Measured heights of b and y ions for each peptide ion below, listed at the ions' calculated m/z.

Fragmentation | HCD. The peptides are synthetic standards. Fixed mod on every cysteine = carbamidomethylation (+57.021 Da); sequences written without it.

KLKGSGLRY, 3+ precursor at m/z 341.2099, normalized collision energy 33
(182.0812,4) [y1]
(242.1863,11) [b2]
(338.1823,19) [y2]
(390.7218,24) [y7^2]
(451.2664,14) [y3]
(508.2878,34) [y4]
(595.3198,13) [y5]
(652.3413,100) [y6]
(780.4363,16) [y7]

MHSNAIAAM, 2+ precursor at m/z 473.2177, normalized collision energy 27
(150.0583,100) [y1]
(221.0954,51) [y2]
(269.1067,9) [b2]
(292.1326,7) [y3]
(327.6550,9) [b6^2]
(356.1387,2) [b3]
(363.1736,10) [b7^2]
(470.1816,3) [b4]
(541.2188,49) [b5]
(654.3028,45) [b6]
(725.3399,71) [b7]
(796.3770,32) [b8]

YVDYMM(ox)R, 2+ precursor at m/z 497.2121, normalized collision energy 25
(175.1190,3) [y1]
(263.1390,20) [b2]
(366.1462,1) [y5^2]
(378.1660,5) [b3]
(415.6804,2) [y6^2]
(453.1948,4) [y3]
(616.2582,13) [y4]
(731.2851,100) [y5]
(830.3535,15) [y6]

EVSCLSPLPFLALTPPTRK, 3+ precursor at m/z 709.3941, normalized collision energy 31
(147.1128,1) [y1]
(229.1183,20) [b2]
(299.6872,11) [y5^2]
(303.2139,1) [y2]
(316.1503,3) [b3]
(350.2110,2) [y6^2]
(442.2716,1) [y8^2]
(476.1810,3) [b4]
(498.8137,1) [y9^2]
(501.3144,7) [y4]
(589.2650,3) [b5]
(598.3671,100) [y5]
(620.8743,66) [y11^2]
(676.2971,3) [b6]
(677.4163,10) [y12^2]
(699.4148,46) [y6]
(725.9427,51) [y13^2]
(769.4587,63) [y14^2]
(812.4988,27) [y7]
(826.0007,20) [y15^2]
(883.5359,36) [y8]
(886.4339,9) [b8]
(906.0161,5) [y16^2]
(949.5320,20) [y17^2]
(996.6201,11) [y9]
(1130.5551,4) [b10]
(1143.6885,4) [y10]
(1240.7412,39) [y11]
(1353.8253,3) [y12]
(1450.8781,6) [y13]
(1537.9100,1) [y14]

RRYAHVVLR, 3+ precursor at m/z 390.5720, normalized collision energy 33
(157.1084,20) [b2^2]
(175.1190,100) [y1]
(288.2030,10) [y2]
(312.2030,5) [y5^2]
(342.6881,25) [b5^2]
(387.2714,43) [y3]
(392.2223,27) [b6^2]
(441.7565,10) [b7^2]
(486.3398,46) [y4]
(498.2985,5) [b8^2]
(507.3038,9) [y8^2]
(623.3987,7) [y5]
(783.4373,5) [b6]

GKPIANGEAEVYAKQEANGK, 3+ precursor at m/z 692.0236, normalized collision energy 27
(147.1128,1) [y1]
(186.1237,37) [b2]
(204.1343,3) [y2]
(283.1765,1) [b3]
(318.1772,2) [y3]
(387.7089,1) [y7^2]
(389.2143,3) [y4]
(423.2274,2) [y8^2]
(467.2976,2) [b5]
(484.2458,1) [b10^2]
(504.7591,3) [y9^2]
(518.2569,1) [y5]
(533.7800,1) [b11^2]
(554.2933,5) [y10^2]
(581.3406,1) [b6]
(615.3117,2) [b12^2]
(618.8146,1) [y11^2]
(646.3155,6) [y6]
(650.8303,1) [b13^2]
(654.3331,2) [y12^2]
(718.8544,1) [y13^2]
(747.3652,5) [y14^2]
(767.4046,1) [b8]
(774.4105,4) [y7]
(804.3867,11) [y15^2]
(838.4418,1) [b9]
(839.9052,35) [y16^2]
(843.4283,2) [b16^2]
(845.4476,5) [y8]
(878.9468,1) [b17^2]
(896.4472,10) [y17^2]
(935.9683,3) [b18^2]
(944.9736,100) [y18^2]
(964.4791,1) [b19^2]
(967.4843,4) [b10]
(1008.5109,6) [y9]
(1066.5527,2) [b11]
(1107.5793,1) [y10]
(1229.6161,1) [b12]
(1236.6219,1) [y11]
(1300.6532,1) [b13]
(1307.6591,1) [y12]

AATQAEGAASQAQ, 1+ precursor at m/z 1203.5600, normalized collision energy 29
(143.0815,3) [b2]
(218.1135,2) [y2]
(244.1292,5) [b3]
(346.1721,5) [y3]
(372.1878,29) [b4]
(433.2041,7) [y4]
(443.2249,36) [b5]
(504.2412,9) [y5]
(572.2675,36) [b6]
(575.2784,5) [y6]
(629.2889,48) [b7]
(632.2998,16) [y7]
(700.3260,100) [b8]
(761.3424,15) [y8]
(771.3632,75) [b9]
(832.3795,7) [y9]
(858.3952,30) [b10]
(960.4381,3) [y10]
(986.4537,20) [b11]
(1057.4908,37) [b12]
(1061.4858,3) [y11]

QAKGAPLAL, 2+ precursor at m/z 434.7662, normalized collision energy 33
(132.1019,100) [y1]
(200.1030,5) [b2]
(203.1390,68) [y2]
(277.1583,48) [b6^2]
(316.2231,1) [y3]
(328.1979,7) [b3]
(333.7003,5) [b7^2]
(385.2194,4) [b4]
(413.2758,4) [y4]
(456.2565,31) [b5]
(553.3093,6) [b6]
(666.3933,44) [b7]
(669.4294,2) [y7]
(737.4304,14) [b8]
(740.4665,1) [y8]

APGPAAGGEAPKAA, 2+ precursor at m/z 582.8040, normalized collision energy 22
(161.0921,7) [y2]
(169.0972,11) [b2]
(226.1186,6) [b3]
(289.1870,3) [y3]
(323.1714,4) [b4]
(386.2398,23) [y4]
(394.2085,10) [b5]
(457.2769,12) [y5]
(465.2456,14) [b6]
(470.2484,12) [y11^2]
(498.7591,53) [y12^2]
(502.7616,28) [b12^2]
(538.2802,100) [b13^2]
(547.2855,51) [y13^2]
(643.3409,3) [y7]
(700.3624,18) [y8]
(708.3311,17) [b9]
(771.3995,8) [y9]
(779.3682,46) [b10]
(842.4366,4) [y10]
(876.4210,4) [b11]
(996.5109,18) [y12]
(1004.5160,6) [b12]

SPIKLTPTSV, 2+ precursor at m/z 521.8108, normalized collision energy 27
(118.0863,26) [y1]
(185.0921,15) [b2]
(205.1183,100) [y2]
(298.1761,10) [b3]
(306.1660,5) [y3]
(369.2314,8) [b7^2]
(403.2187,54) [y4]
(419.7553,17) [b8^2]
(426.2711,10) [b4]
(429.7684,1) [y8^2]
(463.2713,23) [b9^2]
(478.2948,24) [y9^2]
(539.3552,21) [b5]
(617.3505,2) [y6]
(640.4028,72) [b6]
(737.4556,6) [b7]
(745.4454,19) [y7]
(838.5033,77) [b8]
(858.5295,22) [y8]
(925.5353,40) [b9]
(955.5823,1) [y9]

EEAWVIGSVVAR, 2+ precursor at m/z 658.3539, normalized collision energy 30
(175.1190,4) [y1]
(246.1561,3) [y2]
(259.0925,15) [b2]
(330.1296,28) [b3]
(345.2245,3) [y3]
(444.2929,3) [y4]
(516.2089,13) [b4]
(531.3250,8) [y5]
(588.3464,72) [y6]
(615.2773,10) [b5]
(701.4304,100) [y7]
(728.3614,2) [b6]
(800.4988,72) [y8]
(986.5782,26) [y9]
(1057.6152,16) [y10]

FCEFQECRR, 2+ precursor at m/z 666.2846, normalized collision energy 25
(175.1190,52) [y1]
(308.1064,40) [b2]
(437.1489,36) [b3]
(448.2138,100) [y6^2]
(491.2507,69) [y3]
(512.7351,41) [y7^2]
(592.7504,30) [y8^2]
(712.2759,11) [b5]
(841.3185,18) [b6]
(1024.4629,11) [y7]
(1157.4503,43) [b8]